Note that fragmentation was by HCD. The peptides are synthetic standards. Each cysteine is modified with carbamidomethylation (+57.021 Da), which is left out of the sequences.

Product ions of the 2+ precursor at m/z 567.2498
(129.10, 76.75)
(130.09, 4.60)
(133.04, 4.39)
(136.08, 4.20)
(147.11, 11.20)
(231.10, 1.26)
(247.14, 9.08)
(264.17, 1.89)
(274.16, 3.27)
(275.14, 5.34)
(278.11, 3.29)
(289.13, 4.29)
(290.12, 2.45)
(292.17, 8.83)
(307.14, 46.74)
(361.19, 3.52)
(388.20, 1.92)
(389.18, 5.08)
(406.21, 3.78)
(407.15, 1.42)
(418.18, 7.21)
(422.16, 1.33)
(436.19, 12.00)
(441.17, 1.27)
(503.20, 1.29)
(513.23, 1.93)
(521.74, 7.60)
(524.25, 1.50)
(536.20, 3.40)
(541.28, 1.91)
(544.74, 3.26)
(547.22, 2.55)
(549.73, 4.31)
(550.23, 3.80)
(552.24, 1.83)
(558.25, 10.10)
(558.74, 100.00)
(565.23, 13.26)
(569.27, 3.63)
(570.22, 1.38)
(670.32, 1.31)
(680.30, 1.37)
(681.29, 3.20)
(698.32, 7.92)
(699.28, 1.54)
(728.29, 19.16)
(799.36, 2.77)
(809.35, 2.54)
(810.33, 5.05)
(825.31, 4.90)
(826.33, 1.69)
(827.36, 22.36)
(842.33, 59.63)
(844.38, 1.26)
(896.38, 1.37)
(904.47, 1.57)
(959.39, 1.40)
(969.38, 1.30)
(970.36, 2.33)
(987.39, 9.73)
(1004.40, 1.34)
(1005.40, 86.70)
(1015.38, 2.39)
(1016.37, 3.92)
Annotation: parent-NH3++ (558.74), y7 (1005.40), y1-H2O (129.10), y6 (842.33), y2 (307.14), b6 (827.36), y5 (728.29), y4 (565.23), y3 (436.19), y1 (147.11), parent-H2O++ (558.25), b7 (987.39), b2 (292.17), b5 (698.32), y3-H2O (418.18), b2-NH3 (275.14), b3-NH3 (389.18), b6-NH3 (810.33), y6-NH3 (825.31), y1-NH3 (130.09), imm C(cam) (133.04), y2-H2O (289.13), imm Y (136.08), b3 (406.21), b4 (569.27), internal NYEE (536.20), internal YN (278.11), b2-H2O (274.16), b5-NH3 (681.29), a6 (799.36), y4-H2O (547.22), b6-H2O (809.35), y2-NH3 (290.12), b7-NH3 (970.36), b3-H2O (388.20), a4 (541.28), a2 (264.17), b4-NH3 (552.24), internal NYE (407.15), a7 (959.39), internal YNYE (570.22), b5-H2O (680.30), internal YEE (422.16), a5 (670.32), b7-H2O (969.38), y7++ (503.20), internal YNY (441.17)
Call: KYNYEECK (very high)
Modifications: only the fixed ones; Precursor error: -0.8 ppm; Explained intensity: 92%; Bonds covered: 7 of 7; Precursor neutral mass: 1132.485 Da; Residues the ladder does not order: none